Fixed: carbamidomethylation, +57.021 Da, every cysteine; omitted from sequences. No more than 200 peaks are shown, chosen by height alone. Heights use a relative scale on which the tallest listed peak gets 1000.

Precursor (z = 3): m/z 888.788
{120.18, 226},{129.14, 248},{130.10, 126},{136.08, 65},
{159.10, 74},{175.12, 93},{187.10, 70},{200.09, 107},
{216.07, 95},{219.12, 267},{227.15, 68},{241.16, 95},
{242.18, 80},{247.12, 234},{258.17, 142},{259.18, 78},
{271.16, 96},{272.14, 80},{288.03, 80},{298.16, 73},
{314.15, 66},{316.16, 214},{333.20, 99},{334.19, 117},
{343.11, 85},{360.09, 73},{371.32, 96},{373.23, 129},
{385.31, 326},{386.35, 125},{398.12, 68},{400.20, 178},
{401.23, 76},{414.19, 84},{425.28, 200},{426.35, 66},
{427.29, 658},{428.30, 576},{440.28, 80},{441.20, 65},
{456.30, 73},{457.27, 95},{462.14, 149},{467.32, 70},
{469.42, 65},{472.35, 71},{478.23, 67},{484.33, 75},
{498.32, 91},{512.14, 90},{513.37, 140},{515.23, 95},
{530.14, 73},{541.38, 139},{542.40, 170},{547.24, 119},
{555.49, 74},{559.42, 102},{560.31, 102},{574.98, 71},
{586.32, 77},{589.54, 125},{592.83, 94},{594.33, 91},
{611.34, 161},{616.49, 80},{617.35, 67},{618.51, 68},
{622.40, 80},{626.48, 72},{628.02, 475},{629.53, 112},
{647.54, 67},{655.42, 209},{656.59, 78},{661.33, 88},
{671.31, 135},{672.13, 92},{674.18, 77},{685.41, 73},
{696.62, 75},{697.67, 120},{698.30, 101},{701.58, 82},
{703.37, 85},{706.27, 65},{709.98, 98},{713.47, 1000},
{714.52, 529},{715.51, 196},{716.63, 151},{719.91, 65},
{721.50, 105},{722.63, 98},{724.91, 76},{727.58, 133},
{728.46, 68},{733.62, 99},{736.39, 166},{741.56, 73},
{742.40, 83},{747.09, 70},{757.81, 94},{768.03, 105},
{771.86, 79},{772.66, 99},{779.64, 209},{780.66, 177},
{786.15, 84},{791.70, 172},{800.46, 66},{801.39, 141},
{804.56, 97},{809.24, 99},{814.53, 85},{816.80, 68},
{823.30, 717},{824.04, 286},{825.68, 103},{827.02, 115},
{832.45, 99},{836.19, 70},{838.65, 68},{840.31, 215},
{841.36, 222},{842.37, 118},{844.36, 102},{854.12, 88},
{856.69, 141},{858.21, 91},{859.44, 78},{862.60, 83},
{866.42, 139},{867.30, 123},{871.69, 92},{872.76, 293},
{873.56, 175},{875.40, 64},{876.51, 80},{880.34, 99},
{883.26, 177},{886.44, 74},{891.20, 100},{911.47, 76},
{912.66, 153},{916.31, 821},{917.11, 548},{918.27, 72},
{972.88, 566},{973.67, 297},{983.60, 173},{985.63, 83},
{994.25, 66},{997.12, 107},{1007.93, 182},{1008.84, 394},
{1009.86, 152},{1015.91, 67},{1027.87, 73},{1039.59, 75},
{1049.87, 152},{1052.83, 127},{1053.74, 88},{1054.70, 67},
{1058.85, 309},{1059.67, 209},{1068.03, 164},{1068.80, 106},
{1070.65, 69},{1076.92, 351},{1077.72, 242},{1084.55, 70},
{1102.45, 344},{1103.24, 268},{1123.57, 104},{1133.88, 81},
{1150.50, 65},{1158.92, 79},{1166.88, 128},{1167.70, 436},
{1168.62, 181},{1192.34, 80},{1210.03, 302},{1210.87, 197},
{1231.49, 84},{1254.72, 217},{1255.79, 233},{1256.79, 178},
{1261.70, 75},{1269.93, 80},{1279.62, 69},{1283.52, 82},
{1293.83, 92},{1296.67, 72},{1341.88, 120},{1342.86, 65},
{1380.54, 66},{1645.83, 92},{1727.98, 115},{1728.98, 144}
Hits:
1. VFSQSTAISVSSESPSSAAKPPSVTGR - very strong
Mods: none; Calculated monoisotopic mass: 2663.3402 Da; Matched intensity: 30%; Bonds covered: 18 of 26; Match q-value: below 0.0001; Source protein: Uncharacterized protein (TGME49_253140, S8F7L6); Position in protein: 157-183; Organism: Toxoplasma gondii; Observed mass: 2663.342 Da
Peak annotations: imm. F at 120.18, y1 at 175.12, a2 at 219.12, b2 at 247.12, b3-H2O or y3-NH3 at 316.16, y3 at 333.20, b3 at 334.19, b4 at 462.14, y6 at 616.49, y13^2 at 628.02, y14^2 at 671.31, b7-H2O at 703.37, y7 at 713.47, y7 isotope at 714.52, b7 at 721.50, y16^2 at 779.64, y17^2 at 823.30, y8 or b17^2 at 841.36, y18^2 at 872.76, y9 or b19^2 at 912.66, y19^2 at 916.31, y20^2 at 972.88, y10 at 983.60, y21^2 at 1007.93, y22^2 at 1058.85, y11 at 1070.65, y23^2 at 1102.45, b24^2 at 1166.88, y25^2 at 1210.03, y13 at 1254.72, y14 at 1341.88, y14 isotope at 1342.86

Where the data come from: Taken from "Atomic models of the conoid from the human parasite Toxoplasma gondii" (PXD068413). This sample is of Toxoplasma gondii origin. The digestion used trypsin. The mass spectrometer was Orbitrap Eclipse. Fragment m/z values are accurate only to about 0.5.